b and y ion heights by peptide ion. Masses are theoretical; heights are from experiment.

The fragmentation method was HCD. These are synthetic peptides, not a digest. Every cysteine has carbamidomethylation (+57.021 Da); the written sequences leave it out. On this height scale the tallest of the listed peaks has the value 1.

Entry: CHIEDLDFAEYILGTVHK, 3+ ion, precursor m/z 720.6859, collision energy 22
{147.1128, 0.184} "y1+"
{284.1717, 0.091} "y2+"
{298.0968, 0.325} "b2+"
{384.2423, 0.072} "y7++"
{411.1809, 0.108} "b3+"
{465.7740, 0.189} "y8++"
{484.2878, 0.144} "y4+"
{515.7186, 0.177} "b8++"
{530.2953, 0.134} "y9++"
{541.3093, 1.000} "y5+"
{551.2371, 0.232} "b9++"
{565.8138, 0.064} "y10++"
{615.7584, 0.565} "b10++"
{639.3481, 0.111} "y11++"
{654.3933, 0.828} "y6+"
{697.2901, 0.591} "b11++"
{753.4036, 0.079} "y13++"
{753.8321, 0.455} "b12++"
{767.4774, 0.391} "y7+"
{810.3741, 0.144} "b13++"
{838.8849, 0.059} "b14++"
{875.4384, 0.235} "y15++"
{883.3615, 0.293} "b7+"
{930.5407, 0.274} "y8+"
{931.9803, 0.463} "y16++"
{1007.4724, 0.227} "b17++"
{1030.4298, 0.152} "b8+"
{1059.5834, 0.170} "y9+"
{1101.4669, 0.070} "b9+"
{1130.6205, 0.083} "y10+"
{1230.5095, 0.463} "b10+"
{1393.5729, 0.164} "b11+"

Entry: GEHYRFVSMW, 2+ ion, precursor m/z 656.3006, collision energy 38
{187.0713, 0.058} "b2+"
{205.0972, 1.000} "y1+"
{322.1510, 0.354} "b5++"
{324.1302, 0.451} "b3+"
{336.1376, 0.189} "y2+"
{395.6852, 0.412} "b6++"
{423.1697, 0.015} "y3+"
{445.2194, 0.200} "b7++"
{487.1936, 0.095} "b4+"
{488.7354, 0.280} "b8++"
{563.2686, 0.086} "y8++"
{643.2947, 0.445} "b5+"
{790.3631, 0.371} "b6+"
{825.4076, 0.184} "y6+"
{889.4315, 0.188} "b7+"
{976.4636, 0.398} "b8+"
{988.4709, 0.514} "y7+"
{1107.5040, 0.129} "b9+"
{1125.5299, 0.185} "y8+"

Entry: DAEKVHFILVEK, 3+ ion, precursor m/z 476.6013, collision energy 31
{147.1128, 0.720} "y1+"
{187.0713, 0.586} "b2+"
{276.1554, 0.527} "y2+"
{316.1139, 0.099} "b3+"
{340.6718, 0.335} "b6++"
{375.2238, 0.484} "y3+"
{414.2060, 0.447} "b7++"
{443.2633, 0.409} "y7++"
{444.2089, 0.044} "b4+"
{470.7480, 0.368} "b8++"
{488.3079, 1.000} "y4+"
{492.7975, 0.202} "y8++"
{527.2900, 0.349} "b9++"
{543.2773, 0.254} "b5+"
{556.8450, 0.281} "y9++"
{601.3920, 0.599} "y5+"
{621.3663, 0.481} "y10++"
{641.3455, 0.116} "b11++"
{656.8848, 0.149} "y11++"
{680.3362, 0.659} "b6+"
{748.4603, 0.517} "y6+"
{827.4046, 0.294} "b7+"
{885.5193, 0.322} "y7+"
{940.4887, 0.178} "b8+"
{984.5877, 0.158} "y8+"
{1053.5728, 0.124} "b9+"

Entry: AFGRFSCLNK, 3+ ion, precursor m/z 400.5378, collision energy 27
{147.1128, 0.123} "y1+"
{219.1128, 0.049} "b2+"
{261.1557, 0.099} "y2+"
{374.2398, 0.032} "y3+"
{462.7396, 0.011} "y7++"
{491.2504, 1.000} "y8++"
{534.2704, 0.027} "y4+"
{564.7845, 0.564} "y9++"
{621.3025, 0.014} "y5+"
{768.3709, 0.027} "y6+"

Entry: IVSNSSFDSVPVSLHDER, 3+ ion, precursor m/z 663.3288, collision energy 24
{175.1190, 0.021} "y1+"
{213.1598, 0.547} "b2+"
{278.6273, 0.009} "y4++"
{300.1918, 0.067} "b3+"
{304.1616, 0.129} "y2+"
{378.6854, 0.021} "y6++"
{414.2347, 0.020} "b4+"
{419.1885, 0.022} "y3+"
{476.7460, 0.405} "y8++"
{501.2667, 0.040} "b5+"
{526.2802, 0.015} "y9++"
{556.2474, 0.073} "y4+"
{569.7962, 0.034} "y10++"
{588.2988, 0.011} "b6+"
{627.3097, 0.091} "y11++"
{669.3315, 0.035} "y5+"
{700.8439, 0.108} "y12++"
{735.3672, 0.012} "b7+"
{744.3599, 0.137} "y13++"
{756.3635, 0.105} "y6+"
{787.8759, 0.147} "y14++"
{844.8973, 0.115} "y15++"
{850.3941, 0.012} "b8+"
{855.4319, 0.026} "y7+"
{888.4134, 1.000} "y16++"
{937.4261, 0.032} "b9+"
{937.9476, 0.098} "y17++"
{952.4847, 0.593} "y8+"
{1036.4945, 0.013} "b10+"
{1051.5531, 0.021} "y9+"
{1138.5851, 0.034} "y10+"
{1253.6121, 0.034} "y11+"
{1400.6804, 0.009} "y12+"

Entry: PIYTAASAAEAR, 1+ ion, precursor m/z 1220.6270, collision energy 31
{175.1190, 0.451} "y1+"
{211.1441, 0.070} "b2+"
{246.1561, 1.000} "y2+"
{374.2074, 0.161} "b3+"
{446.2358, 0.113} "y4+"
{475.2551, 0.198} "b4+"
{517.2729, 0.134} "y5+"
{546.2922, 0.235} "b5+"
{604.3049, 0.093} "y6+"
{617.3293, 0.344} "b6+"
{675.3420, 0.119} "y7+"
{704.3614, 0.185} "b7+"
{746.3792, 0.106} "y8+"
{775.3985, 0.145} "b8+"
{846.4356, 0.235} "b9+"
{975.4782, 0.224} "b10+"
{1046.5153, 0.099} "b11+"

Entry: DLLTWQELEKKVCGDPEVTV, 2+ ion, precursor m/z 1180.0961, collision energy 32
{219.1339, 0.161} "y2+"
{229.1183, 0.772} "b2+"
{318.2024, 0.106} "y3+"
{342.2024, 0.538} "b3+"
{443.2500, 0.630} "b4+"
{447.2449, 0.022} "y4+"
{544.2977, 1.000} "y5+"
{629.3293, 0.084} "b5+"
{716.3461, 0.017} "y7+"
{742.4114, 0.030} "b12++"
{822.4267, 0.023} "b13++"
{865.9351, 0.027} "y15++"
{876.3768, 0.073} "y8+"
{886.4305, 0.205} "b7+"
{908.4509, 0.386} "b15++"
{956.9773, 0.050} "b16++"
{958.9747, 0.088} "y16++"
{975.4452, 0.021} "y9+"
{999.5146, 0.063} "b8+"
{1009.4986, 0.059} "y17++"
{1021.4986, 0.187} "b17++"
{1066.0406, 0.041} "y18++"
{1071.0328, 0.136} "b18++"
{1103.5402, 0.105} "y10+"
{1121.5566, 0.052} "b19++"
{1122.5826, 0.046} "y19++"
{1128.5571, 0.040} "b9+"
{1231.6351, 0.079} "y11+"
{1256.6521, 0.031} "b10+"
{1360.6777, 0.043} "y12+"
{1384.7471, 0.090} "b11+"
{1473.7617, 0.019} "y13+"
{1483.8156, 0.039} "b12+"

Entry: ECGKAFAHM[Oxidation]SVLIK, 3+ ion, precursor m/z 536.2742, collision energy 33
{147.1128, 1.000} "y1+"
{260.1969, 0.373} "y2+"
{290.0805, 0.178} "b2+"
{373.2809, 0.113} "y3+"
{422.2415, 0.220} "y7++"
{451.2029, 0.061} "b8++"
{457.7600, 0.069} "y8++"
{472.3493, 0.056} "y4+"
{475.1969, 0.014} "b4+"
{524.7206, 0.081} "b9++"
{531.2943, 0.070} "y9++"
{546.2341, 0.044} "b5+"
{559.3813, 0.224} "y5+"
{566.8128, 0.198} "y10++"
{568.2366, 0.226} "b10++"
{617.7708, 0.144} "b11++"
{630.8603, 0.044} "y11++"
{659.3710, 0.352} "y12++"
{674.3129, 0.098} "b12++"
{693.3025, 0.027} "b6+"
{706.4167, 0.208} "y6+"
{739.3864, 0.073} "y13++"
{764.3396, 0.058} "b7+"
{843.4757, 0.090} "y7+"
{901.3985, 0.025} "b8+"
{914.5128, 0.044} "y8+"
{1061.5812, 0.038} "y9+"
{1132.6183, 0.015} "y10+"
{1347.6184, 0.012} "b12+"

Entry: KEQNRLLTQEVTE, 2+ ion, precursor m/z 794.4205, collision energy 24
{148.0604, 0.037} "y1+"
{249.1081, 0.219} "y2+"
{348.1765, 0.031} "y3+"
{477.2191, 0.048} "y4+"
{556.3146, 0.126} "b9++"
{605.2777, 0.036} "y5+"
{620.8359, 0.634} "b10++"
{670.3701, 1.000} "b11++"
{706.3254, 0.055} "y6+"
{720.8939, 0.619} "b12++"
{730.3730, 0.021} "y12++"
{769.4315, 0.030} "b6+"
{882.5156, 0.149} "b7+"
{983.5632, 0.074} "b8+"
{1111.6218, 0.066} "b9+"
{1240.6644, 0.060} "b10+"
{1339.7328, 0.066} "b11+"